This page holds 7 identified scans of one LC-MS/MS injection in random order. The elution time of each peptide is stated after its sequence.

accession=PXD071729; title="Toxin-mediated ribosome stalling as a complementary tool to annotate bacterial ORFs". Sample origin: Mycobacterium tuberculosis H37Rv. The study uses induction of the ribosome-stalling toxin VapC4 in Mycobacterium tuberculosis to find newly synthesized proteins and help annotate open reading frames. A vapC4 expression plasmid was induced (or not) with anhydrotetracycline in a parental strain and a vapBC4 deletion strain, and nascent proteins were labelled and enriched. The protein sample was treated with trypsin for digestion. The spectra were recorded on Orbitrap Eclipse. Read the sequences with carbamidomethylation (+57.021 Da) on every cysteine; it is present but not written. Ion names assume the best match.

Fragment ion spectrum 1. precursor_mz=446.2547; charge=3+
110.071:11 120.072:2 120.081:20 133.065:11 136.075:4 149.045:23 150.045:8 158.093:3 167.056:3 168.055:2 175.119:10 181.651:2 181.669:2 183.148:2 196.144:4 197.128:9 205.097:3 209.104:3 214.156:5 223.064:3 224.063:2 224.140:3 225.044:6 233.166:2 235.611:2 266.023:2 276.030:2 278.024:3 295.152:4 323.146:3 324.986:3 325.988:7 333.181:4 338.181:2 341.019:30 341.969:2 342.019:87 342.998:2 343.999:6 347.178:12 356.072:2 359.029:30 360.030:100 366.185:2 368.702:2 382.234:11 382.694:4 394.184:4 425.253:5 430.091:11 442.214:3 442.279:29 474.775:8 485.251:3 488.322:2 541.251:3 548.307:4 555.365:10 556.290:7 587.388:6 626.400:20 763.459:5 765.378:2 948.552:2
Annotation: 175.119 -> y1 +R; 442.279 -> y4 +PGL; 555.365 -> y5 +I; 626.400 -> y6 +A; 763.459 -> y7 +H; 382.234 -> y7(2+); 474.775 -> y10(2+) +GGA; 548.307 -> y11(2+) +F; 158.093 -> y1-NH3; 425.253 -> y4-NH3; 224.140 -> b2-H2O; 485.251 -> b5-H2O; 556.290 -> b6-H2O; 347.178 -> b7-H2O(2+); 765.378 -> b8-NH3; 382.694 -> b8-H2O(2+); 214.156 -> a2; 323.146 -> internal GGAH; 110.071 -> immonium H; 120.081 -> immonium F
Top hit: QLFGGAHAIPGLR
Conf.: confident, 99%
Eluted at 81.5 min

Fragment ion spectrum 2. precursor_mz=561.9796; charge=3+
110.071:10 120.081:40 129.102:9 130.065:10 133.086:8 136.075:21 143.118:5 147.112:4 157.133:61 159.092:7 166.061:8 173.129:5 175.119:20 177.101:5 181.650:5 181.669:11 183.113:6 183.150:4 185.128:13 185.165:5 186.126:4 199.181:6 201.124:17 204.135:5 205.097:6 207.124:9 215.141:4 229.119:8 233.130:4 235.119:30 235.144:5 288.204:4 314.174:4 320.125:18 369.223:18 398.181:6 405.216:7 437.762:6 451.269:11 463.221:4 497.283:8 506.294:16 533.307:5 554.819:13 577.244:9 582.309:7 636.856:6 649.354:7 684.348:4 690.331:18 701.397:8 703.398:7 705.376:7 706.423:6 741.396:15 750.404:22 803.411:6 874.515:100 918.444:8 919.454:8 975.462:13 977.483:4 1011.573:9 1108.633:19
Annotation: 175.119 -> y1 +R; 706.423 -> y6; 874.515 -> y8 +PA; 437.762 -> y8(2+); 1011.573 -> y9 +H; 506.294 -> y9(2+); 1108.633 -> y10 +P; 554.819 -> y10(2+); 750.404 -> y13(2+) +EVY; 185.128 -> b2 +AI; 314.174 -> b3 +E; 497.283 -> y9-H2O(2+); 741.396 -> y13-H2O(2+); 157.133 -> a2; 173.129 -> internal TV-CO; 183.113 -> internal TV-H2O; 201.124 -> internal TV; 207.124 -> internal PH-CO; 229.119 -> internal EV; 235.119 -> internal PH; 398.181 -> internal YPH; 110.071 -> immonium H; 120.081 -> immonium F; 136.075 -> immonium Y
Top hit: AIEVYPHPATVALFR
Conf.: confident, 99%
Eluted at 91.2 min

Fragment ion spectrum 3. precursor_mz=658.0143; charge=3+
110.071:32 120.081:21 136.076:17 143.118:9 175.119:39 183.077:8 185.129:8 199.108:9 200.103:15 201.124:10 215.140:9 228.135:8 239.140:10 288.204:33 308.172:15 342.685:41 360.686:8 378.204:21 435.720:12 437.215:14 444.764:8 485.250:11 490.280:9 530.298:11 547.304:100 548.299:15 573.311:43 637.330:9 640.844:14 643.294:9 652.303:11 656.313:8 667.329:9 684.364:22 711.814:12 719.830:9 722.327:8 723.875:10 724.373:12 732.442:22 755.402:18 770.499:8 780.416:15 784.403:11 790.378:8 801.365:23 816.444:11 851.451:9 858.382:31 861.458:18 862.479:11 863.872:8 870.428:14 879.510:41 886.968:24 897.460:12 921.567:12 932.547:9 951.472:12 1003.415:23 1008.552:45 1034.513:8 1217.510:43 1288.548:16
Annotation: 175.119 -> y1 +R; 288.204 -> y2 +I; 1034.513 -> y8; 667.329 -> y11(2+) +ADL; 723.875 -> y12(2+) +L; 780.416 -> y13(2+) +L; 851.451 -> y15(2+) +AA; 886.968 -> y16(2+) +A; 200.103 -> b2 +AQ; 183.077 -> b2-NH3; 110.071 -> immonium H; 724.373 -> y12(2+)+i
Top hit: AQAAALLADLHEHDLDIR
Conf.: confident, 99%
Probable co-eluting peptide: GLHEFFTPVLR [z=2] - 308.172 -> b3; 437.215 -> b4; 732.442 -> y6; 879.510 -> y7; 1008.552 -> y8
Eluted at 91.1 min

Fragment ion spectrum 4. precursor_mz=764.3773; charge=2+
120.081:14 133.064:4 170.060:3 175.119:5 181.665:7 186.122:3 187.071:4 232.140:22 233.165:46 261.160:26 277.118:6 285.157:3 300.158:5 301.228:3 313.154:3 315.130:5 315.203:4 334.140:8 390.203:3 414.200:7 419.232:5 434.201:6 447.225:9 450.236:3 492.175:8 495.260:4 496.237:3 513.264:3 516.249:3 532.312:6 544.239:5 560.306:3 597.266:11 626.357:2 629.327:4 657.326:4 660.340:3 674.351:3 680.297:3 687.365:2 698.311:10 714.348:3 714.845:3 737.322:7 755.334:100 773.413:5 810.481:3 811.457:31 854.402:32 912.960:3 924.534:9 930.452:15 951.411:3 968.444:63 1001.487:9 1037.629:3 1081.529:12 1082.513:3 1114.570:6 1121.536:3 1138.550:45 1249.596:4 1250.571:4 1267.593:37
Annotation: 175.119 -> y1 +R; 232.140 -> y2 +G; 434.201 -> y4 +SD; 597.266 -> y5 +Y; 698.311 -> y6 +T; 755.334 -> y7 +G; 854.402 -> y8 +V; 968.444 -> y9 +N; 1081.529 -> y10 +L; 1138.550 -> y11 +G; 1267.593 -> y12 +E; 261.160 -> b2 +LF; 390.203 -> b3 +E; 447.225 -> b4 +G; 560.306 -> b5 +L; 674.351 -> b6 +N; 773.413 -> b7 +V; 680.297 -> y6-H2O; 737.322 -> y7-H2O; 951.411 -> y9-NH3; 1250.571 -> y12-NH3; 657.326 -> b6-NH3; 233.165 -> a2; 419.232 -> a4; 532.312 -> a5; 187.071 -> internal EG; 277.118 -> internal FE; 285.157 -> internal GLN; 300.158 -> internal EGL; 334.140 -> internal FEG; 414.200 -> internal EGLN; 120.081 -> immonium F
Top hit: LFEGLNVGTYSDGR
Conf.: confident, 99%
Eluted at 85.7 min

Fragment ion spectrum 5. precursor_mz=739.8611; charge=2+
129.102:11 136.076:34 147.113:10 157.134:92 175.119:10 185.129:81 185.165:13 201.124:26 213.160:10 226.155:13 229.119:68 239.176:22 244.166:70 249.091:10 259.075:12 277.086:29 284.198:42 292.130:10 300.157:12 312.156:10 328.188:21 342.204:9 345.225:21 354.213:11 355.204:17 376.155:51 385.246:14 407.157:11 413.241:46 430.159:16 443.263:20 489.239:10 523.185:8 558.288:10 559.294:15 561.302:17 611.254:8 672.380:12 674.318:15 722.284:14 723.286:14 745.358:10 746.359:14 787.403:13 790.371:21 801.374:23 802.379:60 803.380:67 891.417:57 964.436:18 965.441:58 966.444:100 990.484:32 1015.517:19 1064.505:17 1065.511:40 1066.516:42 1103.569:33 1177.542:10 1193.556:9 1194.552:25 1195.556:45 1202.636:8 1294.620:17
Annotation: 175.119 -> y1 +R; 345.225 -> y3 +LG; 561.302 -> y5 +TD; 790.371 -> y8 +GGD; 891.417 -> y9 +T; 990.484 -> y10 +V; 1103.569 -> y11 +L; 1202.636 -> y12 +V; 277.086 -> b2 +M[+15.9949]E; 376.155 -> b3 +V; 489.239 -> b4 +L; 259.075 -> b2-H2O; 312.156 -> b3-CH4SO; 249.091 -> a2
Top hit: M[+15.9949]EVLVTGGDTDLGR
Conf.: confident, 99%
Probable co-eluting peptide: ALVEVYGADDAQPK [z=2] - 147.113 -> y1; 185.129 -> b2; 244.166 -> y2; 284.198 -> b3; 413.241 -> b4; 443.263 -> y4; 558.288 -> y5; 801.374 -> y8; 964.436 -> y9
Eluted at 63.3 min

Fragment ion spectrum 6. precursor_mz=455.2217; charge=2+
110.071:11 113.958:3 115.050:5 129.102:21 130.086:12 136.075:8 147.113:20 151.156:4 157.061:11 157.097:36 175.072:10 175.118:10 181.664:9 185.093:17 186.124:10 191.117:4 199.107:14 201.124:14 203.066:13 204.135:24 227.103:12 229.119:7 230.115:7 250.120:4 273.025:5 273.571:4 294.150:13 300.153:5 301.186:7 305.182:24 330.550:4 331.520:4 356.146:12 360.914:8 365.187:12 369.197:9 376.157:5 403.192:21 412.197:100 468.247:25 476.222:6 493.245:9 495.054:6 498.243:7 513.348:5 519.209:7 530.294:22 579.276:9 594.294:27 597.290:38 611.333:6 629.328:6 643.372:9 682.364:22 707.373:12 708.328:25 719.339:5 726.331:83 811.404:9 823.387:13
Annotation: 147.113 -> y1 +K; 294.150 -> y2 +M[+15.9949]; 365.187 -> y3 +A; 493.245 -> y4 +Q; 594.294 -> y5 +T; 707.373 -> y6 +L; 203.066 -> b2 +SD; 129.102 -> y1-H2O; 130.086 -> y1-NH3; 301.186 -> y3-CH4SO; 476.222 -> y4-NH3; 530.294 -> y5-CH4SO; 403.192 -> y7-NH3(2+); 175.072 -> a2
Top hit: SDLTQAM[+15.9949]K
Conf.: confident, 99%
Probable co-eluting peptide: SPEEYTGK [z=2] - 185.093 -> b2; 204.135 -> y2; 305.182 -> y3; 468.247 -> y4; 597.290 -> y5; 726.331 -> y6; 823.387 -> y7
Eluted at 23.3 min

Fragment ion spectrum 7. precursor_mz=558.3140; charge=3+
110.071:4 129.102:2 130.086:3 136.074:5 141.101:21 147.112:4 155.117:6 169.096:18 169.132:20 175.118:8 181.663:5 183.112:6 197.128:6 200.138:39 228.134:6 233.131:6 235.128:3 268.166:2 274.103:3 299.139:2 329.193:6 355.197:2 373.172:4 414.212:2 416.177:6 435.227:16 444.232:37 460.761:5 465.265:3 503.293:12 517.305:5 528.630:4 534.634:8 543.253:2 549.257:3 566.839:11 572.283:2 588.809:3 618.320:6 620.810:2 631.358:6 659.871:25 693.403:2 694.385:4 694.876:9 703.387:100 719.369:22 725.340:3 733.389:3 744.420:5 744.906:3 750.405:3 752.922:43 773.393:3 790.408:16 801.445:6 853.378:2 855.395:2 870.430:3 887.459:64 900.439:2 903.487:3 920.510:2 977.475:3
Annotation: 175.118 -> y1 +R; 329.193 -> y3 +PG; 750.405 -> y6 +QHR; 920.510 -> y8 +AV; 460.761 -> y8(2+); 517.305 -> y9(2+) +I; 566.839 -> y10(2+) +V; 631.358 -> y11(2+) +E; 659.871 -> y12(2+) +G; 703.387 -> y13(2+) +S; 752.922 -> y14(2+) +V; 801.445 -> y15(2+) +P; 534.634 -> y15(3+); 169.096 -> b2 +AP; 268.166 -> b3 +V; 355.197 -> b4 +S; 733.389 -> y6-NH3; 903.487 -> y8-NH3; 694.385 -> y13-H2O(2+); 694.876 -> y13-NH3(2+); 141.101 -> a2; 169.132 -> internal PV-CO; 197.128 -> internal PV; 200.138 -> internal VQ-CO; 228.134 -> internal VQ; 274.103 -> internal SGE; 373.172 -> internal VSGE; 110.071 -> immonium H
Top hit: APVSGEVIAVQHRPGR
Conf.: confident, 99%
Eluted at 46.1 min